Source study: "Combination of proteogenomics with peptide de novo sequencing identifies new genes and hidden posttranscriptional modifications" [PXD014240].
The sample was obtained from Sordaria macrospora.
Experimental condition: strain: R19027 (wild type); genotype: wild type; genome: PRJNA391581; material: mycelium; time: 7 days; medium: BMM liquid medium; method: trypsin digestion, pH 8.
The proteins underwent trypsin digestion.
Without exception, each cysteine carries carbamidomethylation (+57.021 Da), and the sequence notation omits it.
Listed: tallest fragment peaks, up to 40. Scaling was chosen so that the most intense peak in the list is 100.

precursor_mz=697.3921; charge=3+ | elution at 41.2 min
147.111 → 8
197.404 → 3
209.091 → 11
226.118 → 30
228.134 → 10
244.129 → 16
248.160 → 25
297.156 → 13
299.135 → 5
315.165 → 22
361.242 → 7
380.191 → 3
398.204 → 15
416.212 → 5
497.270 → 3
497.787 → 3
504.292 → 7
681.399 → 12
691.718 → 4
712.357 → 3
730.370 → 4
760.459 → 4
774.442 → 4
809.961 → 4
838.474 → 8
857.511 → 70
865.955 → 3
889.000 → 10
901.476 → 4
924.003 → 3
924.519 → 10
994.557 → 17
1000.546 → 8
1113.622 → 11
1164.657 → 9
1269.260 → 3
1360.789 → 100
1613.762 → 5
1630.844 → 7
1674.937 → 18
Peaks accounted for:
m/z 147.111: y1
m/z 248.160: y2
m/z 361.242: y3
m/z 760.459: y7
m/z 857.511: y8
m/z 994.557: y9
m/z 497.787: y9^2
m/z 1164.657: y11
m/z 1360.789: y13
m/z 1674.937: y17
m/z 244.129: b2
m/z 315.165: b3
m/z 416.212: b4
m/z 730.370: b8
m/z 1630.844: b17
m/z 226.118: b2-H2O
m/z 297.156: b3-H2O
m/z 398.204: b4-H2O
m/z 712.357: b8-H2O
m/z 691.718: precursor-NH3^3
m/z 299.135: internal PSN
m/z 497.270: internal PSNVV
m/z 504.292: internal PVGIH
Best hit: DKATGASVPVGIHPSNVVITK
Estimated probability: 99%
Elemental formula: C92H156N26O29 | Calculated mass: 2089.1532 Da | Mass error: +0.6 ppm | Matched intensity: 78% | Bond coverage: 12 of 20 | Neutral mass: 2089.154 Da